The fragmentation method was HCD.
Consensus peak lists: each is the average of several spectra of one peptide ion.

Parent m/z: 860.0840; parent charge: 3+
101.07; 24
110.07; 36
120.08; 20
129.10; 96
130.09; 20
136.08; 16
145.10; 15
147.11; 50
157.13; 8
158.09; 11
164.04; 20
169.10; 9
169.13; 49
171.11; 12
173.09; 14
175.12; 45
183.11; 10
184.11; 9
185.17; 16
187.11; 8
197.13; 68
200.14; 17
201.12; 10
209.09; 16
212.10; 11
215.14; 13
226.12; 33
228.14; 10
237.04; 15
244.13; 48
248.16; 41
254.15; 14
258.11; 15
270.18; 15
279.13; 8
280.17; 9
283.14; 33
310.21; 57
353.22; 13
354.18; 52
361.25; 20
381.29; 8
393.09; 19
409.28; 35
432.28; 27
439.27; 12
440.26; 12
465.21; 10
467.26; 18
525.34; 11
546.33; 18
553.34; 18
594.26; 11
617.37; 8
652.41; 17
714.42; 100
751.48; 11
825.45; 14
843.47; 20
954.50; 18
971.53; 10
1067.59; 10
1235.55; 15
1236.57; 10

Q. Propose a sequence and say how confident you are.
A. DKPVIVVDGSGM(+15.99)QC(+162.05)QEPANALTK
P(correct): 0.99

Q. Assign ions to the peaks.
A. immonium Q = 101.07, y1-18 = 129.10, y1-17 = 130.09, y1 = 147.11, b2-18 = 226.12, b2 = 244.13, y2 = 248.16, internal-PAN = 283.14, internal-PVI = 310.21, internal-PANA = 354.18, y3 = 361.25, internal-PVIV = 409.28, y4 = 432.28, b4 = 440.26, internal-PANAL = 467.26, a5 = 525.34, y5 = 546.33, b5 = 553.34, y6 = 617.37, b6 = 652.41, y7 = 714.42, b7 = 751.48, y8-18 = 825.45, y8 = 843.47, y9-17 = 954.50, y9 = 971.53, b11 = 1067.59, y10 = 1236.57

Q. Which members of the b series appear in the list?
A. b2, b4, b5, b6, b7 and b11.

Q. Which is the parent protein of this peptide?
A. Uncharacterized protein YibN (yibN, P0AG27), residues 94 to 116.

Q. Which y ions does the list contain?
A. y1, y2, y3, y4, y5, y6, y7, y8, y9 and y10.

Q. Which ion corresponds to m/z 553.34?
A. You are looking at b5 at m/z 553.34, which corresponds to the first 5 residues (DKPVI), charge 1+.